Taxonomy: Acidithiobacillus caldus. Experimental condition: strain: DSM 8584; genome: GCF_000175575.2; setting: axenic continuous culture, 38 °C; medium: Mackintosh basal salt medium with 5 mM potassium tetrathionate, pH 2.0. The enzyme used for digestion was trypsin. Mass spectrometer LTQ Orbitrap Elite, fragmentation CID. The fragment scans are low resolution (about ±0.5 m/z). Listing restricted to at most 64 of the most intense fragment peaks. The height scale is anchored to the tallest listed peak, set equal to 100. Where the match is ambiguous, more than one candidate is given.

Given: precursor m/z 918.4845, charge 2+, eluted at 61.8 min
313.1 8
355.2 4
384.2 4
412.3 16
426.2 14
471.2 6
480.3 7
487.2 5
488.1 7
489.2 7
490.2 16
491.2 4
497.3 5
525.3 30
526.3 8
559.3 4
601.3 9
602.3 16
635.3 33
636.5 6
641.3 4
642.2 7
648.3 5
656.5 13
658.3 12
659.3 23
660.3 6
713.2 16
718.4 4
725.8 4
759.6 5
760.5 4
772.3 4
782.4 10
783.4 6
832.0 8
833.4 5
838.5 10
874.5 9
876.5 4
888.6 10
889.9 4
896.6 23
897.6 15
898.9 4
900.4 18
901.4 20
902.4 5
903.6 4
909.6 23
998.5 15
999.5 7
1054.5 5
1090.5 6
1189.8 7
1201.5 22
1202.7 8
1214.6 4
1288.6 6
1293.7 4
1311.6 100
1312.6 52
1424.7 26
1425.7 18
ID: AVAAVLPSESEFPYSLR
Estimated confidence: secure, 99%
Molecular formula: C84H130N20O26 | Calculated mass: 1834.9465 Da | Backbone bonds with an ion: 8 of 16 | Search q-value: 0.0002 | Precursor neutral mass: 1834.954 Da
Interpreted peaks: 313.1: b(4), 384.2: a(5), 412.3: b(5), 497.3: a(6), 525.3: b(6), 526.3: b(6) iso1, 635.3: y(5), 636.5: y(5) iso1, 656.5: y(11)^2, 782.4: y(6), 783.4: y(6) iso1, 833.4: y(15)^2, 838.5: b(9), 909.6: precursor-H2O^2, 998.5: y(8), 999.5: y(8) iso1, 1054.5: b(11), 1201.5: b(12), 1202.7: b(12) iso1, 1214.6: y(10), 1293.7: y(11)-H2O, 1311.6: y(11), 1312.6: y(11) iso1, 1424.7: y(12), 1425.7: y(12) iso1